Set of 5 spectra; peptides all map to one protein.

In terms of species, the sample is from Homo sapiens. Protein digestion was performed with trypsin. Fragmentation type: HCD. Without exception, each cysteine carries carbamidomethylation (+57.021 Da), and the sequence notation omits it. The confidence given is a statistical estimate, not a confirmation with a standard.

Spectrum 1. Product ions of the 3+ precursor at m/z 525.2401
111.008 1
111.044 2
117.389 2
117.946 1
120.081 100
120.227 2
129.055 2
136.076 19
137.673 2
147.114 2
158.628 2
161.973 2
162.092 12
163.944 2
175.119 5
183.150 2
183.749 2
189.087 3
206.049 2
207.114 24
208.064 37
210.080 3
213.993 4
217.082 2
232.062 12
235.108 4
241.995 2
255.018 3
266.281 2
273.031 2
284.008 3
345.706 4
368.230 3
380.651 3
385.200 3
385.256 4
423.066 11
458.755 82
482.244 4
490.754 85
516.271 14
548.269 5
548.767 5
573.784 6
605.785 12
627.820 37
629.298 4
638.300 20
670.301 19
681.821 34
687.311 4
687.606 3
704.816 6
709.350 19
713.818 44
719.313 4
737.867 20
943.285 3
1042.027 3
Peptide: FSEDDPEYM[Oxidation]RLR
Confidence: 99%
Other candidates: none
Labelled peaks: 175.119 y1, 490.754 y7++, 548.269 y8++, 605.785 y9++, 670.301 y10++, 713.818 y11++, 235.108 b2, 458.755 y7-CH4SO++, 482.244 y7-NH3++, 516.271 y8-CH4SO++, 573.784 y9-CH4SO++, 638.300 y10-CH4SO++, 681.821 y11-CH4SO++, 704.816 y11-H2O++, 207.114 a2, 189.087 int SE-CO, 217.082 int SE, 120.081 imm F, 136.076 imm Y, 548.767 y8++ 13C

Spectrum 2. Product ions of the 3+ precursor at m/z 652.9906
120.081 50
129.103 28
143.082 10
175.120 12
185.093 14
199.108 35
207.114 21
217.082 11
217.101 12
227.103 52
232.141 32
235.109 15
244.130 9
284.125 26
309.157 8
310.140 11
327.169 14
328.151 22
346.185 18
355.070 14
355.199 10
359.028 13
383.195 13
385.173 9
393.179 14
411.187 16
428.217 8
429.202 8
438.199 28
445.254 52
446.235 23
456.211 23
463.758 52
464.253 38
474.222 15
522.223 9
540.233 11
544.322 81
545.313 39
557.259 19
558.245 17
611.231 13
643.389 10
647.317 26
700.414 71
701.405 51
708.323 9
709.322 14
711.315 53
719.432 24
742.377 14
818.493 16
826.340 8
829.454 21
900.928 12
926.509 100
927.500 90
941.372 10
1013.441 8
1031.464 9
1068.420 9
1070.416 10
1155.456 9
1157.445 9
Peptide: AATTEPETTQ[Deamidated]PEGVVVNGR
Confidence: 99%
Other candidates: none
Labelled peaks: 175.120 y1, 232.141 y2, 346.185 y3, 445.254 y4, 544.322 y5, 643.389 y6, 700.414 y7, 829.454 y8, 926.509 y9, 463.758 y9++, 742.377 y14++, 143.082 b2, 244.130 b3, 474.222 b5, 1031.464 b10, 327.169 b4-H2O, 456.211 b5-H2O, 1013.441 b10-H2O, 647.317 precursor-NH3+++, 284.125 int PEG, 310.140 int TEP-H2O, 328.151 int TEP, 383.195 int PEGV, 429.202 int TTEP, 558.245 int PETTQ[Deamidated]

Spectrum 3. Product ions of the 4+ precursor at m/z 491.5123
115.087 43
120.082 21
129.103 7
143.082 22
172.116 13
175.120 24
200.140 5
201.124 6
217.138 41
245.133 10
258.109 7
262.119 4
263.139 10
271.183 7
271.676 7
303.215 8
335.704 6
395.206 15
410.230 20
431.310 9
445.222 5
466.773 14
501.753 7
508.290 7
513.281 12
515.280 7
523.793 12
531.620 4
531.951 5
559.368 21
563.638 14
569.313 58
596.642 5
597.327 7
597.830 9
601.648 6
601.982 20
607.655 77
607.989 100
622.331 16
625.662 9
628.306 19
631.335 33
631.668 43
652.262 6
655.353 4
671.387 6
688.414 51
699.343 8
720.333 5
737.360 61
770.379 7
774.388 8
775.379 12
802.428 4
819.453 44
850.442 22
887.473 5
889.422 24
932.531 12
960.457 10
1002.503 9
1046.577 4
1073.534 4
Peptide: AADLRQDFNLMEQKKR
Confidence: 99%
Other candidates: none
Labelled peaks: 175.120 y1, 303.215 y2, 431.310 y3, 559.368 y4, 688.414 y5, 819.453 y6, 410.230 y6++, 932.531 y7, 466.773 y7++, 1046.577 y8, 523.793 y8++, 597.327 y9++, 531.620 y12+++, 569.313 y13+++, 607.655 y14+++, 631.335 y15+++, 143.082 b2, 258.109 b3, 655.353 b6, 770.379 b7, 271.676 y4-NH3++, 671.387 y5-NH3, 335.704 y5-H2O++, 802.428 y6-NH3, 515.280 y8-NH3++, 115.087 a2, 262.119 int FN, 513.281 int DLRQ, 120.082 imm F, 531.951 y12+++ 13C, 597.830 y9++ 13C, 607.989 y14+++ 13C, 631.668 y15+++ 13C
Probably mixed in: MLDNLGYR, charge 2, m/z 491.25; its peaks: 245.133 b2, 395.206 y3, 508.290 y4, 622.331 y5, 737.360 y6, 850.442 y7

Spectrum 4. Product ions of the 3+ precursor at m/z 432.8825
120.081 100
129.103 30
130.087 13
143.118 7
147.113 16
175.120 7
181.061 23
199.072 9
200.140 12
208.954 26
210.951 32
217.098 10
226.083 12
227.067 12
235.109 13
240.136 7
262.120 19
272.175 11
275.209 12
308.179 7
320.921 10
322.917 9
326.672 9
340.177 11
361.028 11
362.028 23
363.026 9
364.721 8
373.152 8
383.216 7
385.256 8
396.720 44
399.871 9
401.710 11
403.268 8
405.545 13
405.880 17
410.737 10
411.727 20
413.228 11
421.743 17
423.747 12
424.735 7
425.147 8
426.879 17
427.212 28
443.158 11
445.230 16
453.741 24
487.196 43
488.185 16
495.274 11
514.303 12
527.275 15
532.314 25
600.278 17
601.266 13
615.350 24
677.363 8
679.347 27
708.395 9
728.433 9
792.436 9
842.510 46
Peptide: QDFNLM[Oxidation]EQKK
Confidence: 99%
Other candidates: none
Labelled peaks: 147.113 y1, 275.209 y2, 403.268 y3, 532.314 y4, 679.347 y5, 340.177 y5++, 792.436 y6, 396.720 y6++, 453.741 y7++, 527.275 y8++, 129.103 y1-H2O, 130.087 y1-NH3, 385.256 y3-H2O, 514.303 y4-H2O, 615.350 y5-CH4SO, 308.179 y5-CH4SO++, 728.433 y6-CH4SO, 364.721 y6-CH4SO++, 421.743 y7-CH4SO++, 445.230 y7-NH3++, 495.274 y8-CH4SO++, 226.083 b2-H2O, 227.067 b2-NH3, 373.152 b3-H2O, 487.196 b4-H2O, 488.185 b4-NH3, 600.278 b5-H2O, 601.266 b5-NH3, 426.879 precursor-H2O+++, 262.120 int FN, 120.081 imm F

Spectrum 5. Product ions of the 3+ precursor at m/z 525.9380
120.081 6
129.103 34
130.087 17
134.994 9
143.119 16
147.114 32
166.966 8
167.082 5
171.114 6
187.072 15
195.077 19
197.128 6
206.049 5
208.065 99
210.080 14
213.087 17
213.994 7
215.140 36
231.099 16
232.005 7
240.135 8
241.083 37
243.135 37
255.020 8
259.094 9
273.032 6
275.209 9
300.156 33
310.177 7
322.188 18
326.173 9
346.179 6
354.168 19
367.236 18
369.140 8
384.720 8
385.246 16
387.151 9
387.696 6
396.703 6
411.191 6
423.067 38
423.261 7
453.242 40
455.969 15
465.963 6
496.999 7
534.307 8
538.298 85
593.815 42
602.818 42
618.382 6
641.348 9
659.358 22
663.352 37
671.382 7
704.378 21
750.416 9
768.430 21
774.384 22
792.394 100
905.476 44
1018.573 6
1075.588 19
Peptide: EELEGLIQ[Deamidated]EQMKK
Confidence: 99%
Other candidates: none
Labelled peaks: 147.114 y1, 275.209 y2, 534.307 y4, 663.352 y5, 792.394 y6, 396.703 y6++, 905.476 y7, 453.242 y7++, 1018.573 y8, 1075.588 y9, 538.298 y9++, 602.818 y10++, 659.358 y11++, 259.094 b2, 129.103 y1-H2O, 130.087 y1-NH3, 774.384 y6-H2O, 387.696 y6-H2O++, 593.815 y10-H2O++, 241.083 b2-H2O, 354.168 b3-H2O, 231.099 a2, 143.119 int GL-CO, 171.114 int GL, 187.072 int EG, 215.140 int EL-CO, 243.135 int EL, 300.156 int LEG, 369.140 int Q[Deamidated]EQ-H2O, 387.151 int Q[Deamidated]EQ

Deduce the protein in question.
Beta-adducin (ADD2, P35612).

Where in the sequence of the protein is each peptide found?
FSEDDPEYMRLR (24-35), AADLRQDFNLMEQKKR (38-53), QDFNLMEQKK (43-52), EELEGLIQEQMKK (65-77), AATTEPETTQPEGVVVNGR (634-652).

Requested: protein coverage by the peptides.
60 of 726 residues covered (8%).